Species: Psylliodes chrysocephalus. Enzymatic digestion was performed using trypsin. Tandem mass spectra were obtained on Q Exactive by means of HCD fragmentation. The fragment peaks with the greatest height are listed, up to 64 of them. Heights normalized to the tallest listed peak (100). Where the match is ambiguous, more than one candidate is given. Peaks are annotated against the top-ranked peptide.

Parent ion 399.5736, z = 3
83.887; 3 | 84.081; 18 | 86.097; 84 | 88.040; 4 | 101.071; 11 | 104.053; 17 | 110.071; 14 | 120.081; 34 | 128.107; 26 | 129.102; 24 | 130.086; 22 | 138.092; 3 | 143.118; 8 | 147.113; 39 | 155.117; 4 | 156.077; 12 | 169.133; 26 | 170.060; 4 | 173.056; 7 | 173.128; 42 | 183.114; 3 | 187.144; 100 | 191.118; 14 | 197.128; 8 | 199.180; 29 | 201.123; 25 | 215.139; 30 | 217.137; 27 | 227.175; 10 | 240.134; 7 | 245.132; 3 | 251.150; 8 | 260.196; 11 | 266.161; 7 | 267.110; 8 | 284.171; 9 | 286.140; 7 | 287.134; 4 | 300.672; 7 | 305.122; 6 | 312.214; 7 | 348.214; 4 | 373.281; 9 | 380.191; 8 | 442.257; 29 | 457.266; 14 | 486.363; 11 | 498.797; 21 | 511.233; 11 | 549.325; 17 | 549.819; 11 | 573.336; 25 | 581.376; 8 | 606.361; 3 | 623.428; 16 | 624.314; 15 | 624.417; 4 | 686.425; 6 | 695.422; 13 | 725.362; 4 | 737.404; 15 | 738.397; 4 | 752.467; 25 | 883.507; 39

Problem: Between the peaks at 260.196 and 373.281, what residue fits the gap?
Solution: It works out to 113.085, which fits leucine or isoleucine (L/I) (residue mass 113.084).

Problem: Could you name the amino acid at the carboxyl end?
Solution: Lysine, i.e. K.

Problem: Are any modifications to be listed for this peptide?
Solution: Nope.

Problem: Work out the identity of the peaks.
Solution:
y1: 147.113
y2: 260.196
y3: 373.281
y3(2+): 187.144
y4: 486.363
y5: 623.428
y5(2+): 312.214
y6: 752.467
y7: 883.507
y7(2+): 442.257
y8(2+): 498.797
y9(2+): 549.325
b2: 201.123
y1-H2O: 129.102
y1-NH3: 130.086
b2-H2O: 183.114
a2: 173.128
int(TL-H2O): 197.128
int(LL-CO): 199.180
int(TL): 215.139
int(LM-CO): 217.137
int(LL): 227.175
int(LM): 245.132
int(HL): 251.150
int(EH): 267.110
int(EHL): 380.191
int(LMEH): 511.233
Imm-K-NH3: 84.081
Imm-L/I: 86.097
Imm-M: 104.053
Imm-H: 110.071

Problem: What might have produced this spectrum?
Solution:
1. VTLMEHLLLK, 99%

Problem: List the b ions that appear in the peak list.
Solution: b2.

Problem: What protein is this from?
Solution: Cytochrome P450 (PSYICH_LOCUS5579, A0A9P0CUL1), residues 352 to 361 (shared; other genes: 1).

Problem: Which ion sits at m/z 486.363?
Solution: For m/z 486.363, the assignment is y4: the last 4 residues (LLLK), charge 1+.

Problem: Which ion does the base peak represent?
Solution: The m/z 187.144 peak is y3(2+), meaning the last 3 residues (LLK), charge 2+.